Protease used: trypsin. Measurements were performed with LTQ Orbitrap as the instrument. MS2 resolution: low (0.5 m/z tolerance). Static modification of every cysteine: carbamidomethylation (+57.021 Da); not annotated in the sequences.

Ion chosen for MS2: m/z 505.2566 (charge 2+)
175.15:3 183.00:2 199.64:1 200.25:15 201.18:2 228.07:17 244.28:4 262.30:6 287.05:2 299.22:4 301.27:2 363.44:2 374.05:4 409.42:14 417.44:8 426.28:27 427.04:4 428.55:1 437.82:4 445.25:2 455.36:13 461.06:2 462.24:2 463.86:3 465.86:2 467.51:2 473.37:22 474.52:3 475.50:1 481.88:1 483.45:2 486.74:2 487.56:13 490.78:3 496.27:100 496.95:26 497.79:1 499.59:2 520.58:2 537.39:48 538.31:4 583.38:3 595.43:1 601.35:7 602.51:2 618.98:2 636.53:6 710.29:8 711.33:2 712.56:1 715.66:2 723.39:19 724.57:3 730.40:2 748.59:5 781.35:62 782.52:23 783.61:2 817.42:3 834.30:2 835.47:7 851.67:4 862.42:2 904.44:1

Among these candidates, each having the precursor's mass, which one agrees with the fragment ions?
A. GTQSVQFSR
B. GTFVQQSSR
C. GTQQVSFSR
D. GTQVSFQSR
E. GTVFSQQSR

Answer: A, GTQSVQFSR. Matched b and y ions: 14 for A, 6 for B, 12 for C, 10 for D and 6 for E.

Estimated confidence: 99%
Labelled peaks: 175.15: y1+, 262.30: y2+, 409.42: y3+, 537.39: y4+, 636.53: y5+, 723.39: y6+, 851.67: y7+, 426.28: y7++, 473.37: b5+, 601.35: b6+, 748.59: b7+, 835.47: b8+, 244.28: y2-H2O+, 417.44: y7-H2O++, 455.36: b5-H2O+, 583.38: b6-H2O+, 817.42: b8-H2O+, 496.27: parent-H2O++, 474.52: b5+ 13C, 538.31: y4+ 13C, 602.51: b6+ 13C, 724.57: y6+ 13C